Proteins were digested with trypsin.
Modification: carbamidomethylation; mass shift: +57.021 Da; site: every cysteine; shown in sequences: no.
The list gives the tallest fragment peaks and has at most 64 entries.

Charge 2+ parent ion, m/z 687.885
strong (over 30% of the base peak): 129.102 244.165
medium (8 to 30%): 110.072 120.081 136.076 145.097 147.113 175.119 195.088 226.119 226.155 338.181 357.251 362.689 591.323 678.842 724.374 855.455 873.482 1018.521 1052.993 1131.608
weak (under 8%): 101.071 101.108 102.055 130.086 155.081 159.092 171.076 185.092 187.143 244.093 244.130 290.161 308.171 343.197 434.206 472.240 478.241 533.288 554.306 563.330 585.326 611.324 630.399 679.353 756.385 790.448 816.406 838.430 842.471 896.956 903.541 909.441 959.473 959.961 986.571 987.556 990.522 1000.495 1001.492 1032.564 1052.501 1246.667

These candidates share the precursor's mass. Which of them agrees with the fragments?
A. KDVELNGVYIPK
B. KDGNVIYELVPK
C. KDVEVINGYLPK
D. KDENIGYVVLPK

KDVELNGVYIPK, candidate A. Compare the matched b and y ions: 15 for A, 5 for B, 12 for C and 7 for D.

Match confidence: secure
Identified fragments: y2 at 244.165 | y1-H2O at 129.102 | Y immonium at 136.076 | y1 at 147.113 | b9 at 1018.521 | b10 at 1131.608 | y2-H2O at 226.155 | b8 at 855.455 | y3 at 357.251 | b2-H2O at 226.119 | b9-NH3 at 1001.492 | b2 at 244.130 | b7 at 756.385 | y8 at 903.541 | y9 at 1032.564 | y1-NH3 at 130.086 | b5 at 585.326 | y11 at 1246.667 | y7 at 790.448 | b8-NH3 at 838.430 | a1 at 101.108 | E immonium at 102.055 | b9-H2O at 1000.495 | b3 at 343.197 | b4 at 472.240 | a9 at 990.522 | internal NGVY at 434.206